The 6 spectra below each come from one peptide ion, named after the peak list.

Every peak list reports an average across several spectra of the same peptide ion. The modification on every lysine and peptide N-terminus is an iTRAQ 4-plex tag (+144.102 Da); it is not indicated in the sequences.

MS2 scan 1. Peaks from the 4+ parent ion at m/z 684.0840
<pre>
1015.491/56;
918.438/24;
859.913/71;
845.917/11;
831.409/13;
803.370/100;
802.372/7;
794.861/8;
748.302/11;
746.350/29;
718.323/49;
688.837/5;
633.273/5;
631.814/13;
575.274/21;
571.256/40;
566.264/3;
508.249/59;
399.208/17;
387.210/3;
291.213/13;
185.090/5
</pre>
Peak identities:
ion	m/z
y3	399.21
y5	571.26
y6	718.32
y7	831.41
y8	918.44
y9	1015.49
y9 2+	508.25
b2	387.21
b4	633.27
b5	748.30
b7 2+	575.27
b8 2+	631.81
b9 2+	688.84
b10 2+	746.35
b11 2+	803.37
b12 2+	859.91
b7-H2O 2+	566.26
b11-NH3 2+	794.86
internal PS	185.09
Putative IDs:
#1 QNMDDEKINDNLPSLFGDHSR (99%)
Formula: C109[13C]6H181N33[15N]2O40S; Monoisotopic mass: 2732.3068 Da; Cleavages seen: 14 of 20; Taxon: Plasmodium falciparum

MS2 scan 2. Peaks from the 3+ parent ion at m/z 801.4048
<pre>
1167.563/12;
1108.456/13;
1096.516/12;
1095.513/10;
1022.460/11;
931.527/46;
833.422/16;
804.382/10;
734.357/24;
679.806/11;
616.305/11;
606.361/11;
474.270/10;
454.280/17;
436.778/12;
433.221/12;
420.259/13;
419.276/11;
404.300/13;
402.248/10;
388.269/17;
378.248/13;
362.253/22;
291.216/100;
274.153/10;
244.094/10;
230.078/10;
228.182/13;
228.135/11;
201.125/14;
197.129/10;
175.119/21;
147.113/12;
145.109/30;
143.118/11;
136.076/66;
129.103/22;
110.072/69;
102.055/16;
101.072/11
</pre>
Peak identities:
ion	m/z
y1	291.22
y2	362.25
y7	931.53
b4	616.31
b8	1108.46
b10 2+	679.81
y3-NH3	474.27
E immonium	102.06
H immonium	110.07
cleaved tag	145.11
Putative IDs:
#1 NEIDESM[Oxidation]EIHLPTIEEAK (90%)
Formula: C97[13C]6H168N24[15N]2O37S; Monoisotopic mass: 2401.1926 Da; Cleavages seen: 6 of 17

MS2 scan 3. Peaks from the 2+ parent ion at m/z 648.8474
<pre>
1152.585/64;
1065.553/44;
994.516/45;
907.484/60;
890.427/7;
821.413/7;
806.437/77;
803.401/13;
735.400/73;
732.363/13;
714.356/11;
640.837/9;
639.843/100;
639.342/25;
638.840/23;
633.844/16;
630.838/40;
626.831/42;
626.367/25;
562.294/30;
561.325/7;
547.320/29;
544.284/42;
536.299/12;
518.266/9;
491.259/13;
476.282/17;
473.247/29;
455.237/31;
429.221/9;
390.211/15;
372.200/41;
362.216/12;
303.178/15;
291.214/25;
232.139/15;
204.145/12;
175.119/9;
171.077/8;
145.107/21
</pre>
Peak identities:
ion	m/z
y1	175.12
y4	476.28
y5	547.32
y7	735.40
y8	806.44
y9	907.48
y10	994.52
y11	1065.55
b1	232.14
b2	303.18
b3	390.21
b4	491.26
b5	562.29
b8	821.41
b3-H2O	372.20
b4-H2O	473.25
b5-H2O	544.28
b7-H2O	732.36
b8-H2O	803.40
b9-H2O	890.43
a1	204.15
a3	362.22
parent-H2O 2+	639.84
cleaved tag	145.11
Putative IDs:
#1 SASTASTASTLR (99%)
Formula: C49[13C]3H93N16[15N]O21; Monoisotopic mass: 1295.6803 Da; Cleavages seen: 8 of 11

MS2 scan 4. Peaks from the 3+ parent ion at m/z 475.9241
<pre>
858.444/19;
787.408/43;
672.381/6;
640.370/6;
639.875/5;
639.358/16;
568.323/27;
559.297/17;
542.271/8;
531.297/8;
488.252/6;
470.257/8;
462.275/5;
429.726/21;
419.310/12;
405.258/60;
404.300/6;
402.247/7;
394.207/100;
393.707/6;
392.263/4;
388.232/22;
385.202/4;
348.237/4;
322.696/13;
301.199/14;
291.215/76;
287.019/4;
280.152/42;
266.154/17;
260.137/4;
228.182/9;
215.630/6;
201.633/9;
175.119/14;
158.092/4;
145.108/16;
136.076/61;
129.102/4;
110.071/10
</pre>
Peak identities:
ion	m/z
y1	291.22
y2	405.26
y3	568.32
y4	639.36
b2 2+	215.63
b3	559.30
b3 2+	280.15
b4	672.38
b5	787.41
b5 2+	394.21
b6	858.44
b6 2+	429.73
y2-NH3	388.23
b3-NH3	542.27
b5-H2O 2+	385.20
a3	531.30
Y immonium	136.08
cleaved tag	145.11
y4 M+1	640.37
Putative IDs:
#1 REEIDAYNK (99%)
Formula: C56[13C]6H100N16[15N]2O20; Monoisotopic mass: 1424.7503 Da; Cleavages seen: 7 of 8

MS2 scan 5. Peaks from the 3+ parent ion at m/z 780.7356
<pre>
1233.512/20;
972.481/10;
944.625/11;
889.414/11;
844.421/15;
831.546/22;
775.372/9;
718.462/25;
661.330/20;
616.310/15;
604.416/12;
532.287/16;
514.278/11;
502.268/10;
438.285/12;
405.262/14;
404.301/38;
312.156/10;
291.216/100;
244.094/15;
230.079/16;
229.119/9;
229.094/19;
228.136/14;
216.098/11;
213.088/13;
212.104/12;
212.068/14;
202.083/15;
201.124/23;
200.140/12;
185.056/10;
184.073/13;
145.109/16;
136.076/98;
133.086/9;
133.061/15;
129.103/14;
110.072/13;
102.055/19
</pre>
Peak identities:
ion	m/z
y1	291.22
y2	404.30
y4	604.42
y5	718.46
y6	831.55
y7	944.63
b4	532.29
b5	661.33
b6	775.37
b7	889.41
b10	1233.51
b4-H2O	514.28
internal NS-H2O	184.07
internal IN-CO	200.14
internal SL	201.12
internal NS	202.08
internal EN-CO	216.10
internal IN	228.14
internal NN	229.09
internal VE	229.12
internal ND	230.08
internal EN	244.09
E immonium	102.06
Y immonium	136.08
cleaved tag	145.11
Putative IDs:
#1 NSSVENNNDDYIINSLLK (99%)
Formula: C94[13C]6H162N26[15N]2O36; Monoisotopic mass: 2339.1849 Da; Cleavages seen: 11 of 17

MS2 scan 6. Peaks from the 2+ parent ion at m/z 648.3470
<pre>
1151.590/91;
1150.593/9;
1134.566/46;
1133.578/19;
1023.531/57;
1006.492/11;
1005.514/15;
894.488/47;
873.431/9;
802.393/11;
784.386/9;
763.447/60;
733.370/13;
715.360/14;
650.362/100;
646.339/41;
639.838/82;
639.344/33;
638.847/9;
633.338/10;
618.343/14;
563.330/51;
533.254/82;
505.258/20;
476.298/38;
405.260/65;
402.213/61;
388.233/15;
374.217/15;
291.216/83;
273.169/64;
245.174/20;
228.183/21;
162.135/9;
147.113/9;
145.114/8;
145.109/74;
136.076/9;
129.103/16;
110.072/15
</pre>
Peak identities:
ion	m/z
y1	291.22
y2	405.26
y3	476.30
y4	563.33
y5	650.36
y6	763.45
y7	894.49
y8	1023.53
b1	273.17
b2	402.21
b3	533.25
b4	646.34
b5	733.37
y2-NH3	388.23
y5-NH3	633.34
b5-H2O	715.36
b6-H2O	802.39
b7-H2O	873.43
a1	245.17
a2	374.22
a3	505.26
a4	618.34
parent-H2O 2+	639.34
parent-NH3 2+	639.84
cleaved tag	145.11
Putative IDs:
#1 QEMLSSANK (99%)
Formula: C48[13C]6H94N14[15N]2O18S; Monoisotopic mass: 1294.6795 Da; Cleavages seen: 8 of 8

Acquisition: This sample is of Plasmodium falciparum origin. The fragmentation method was HCD.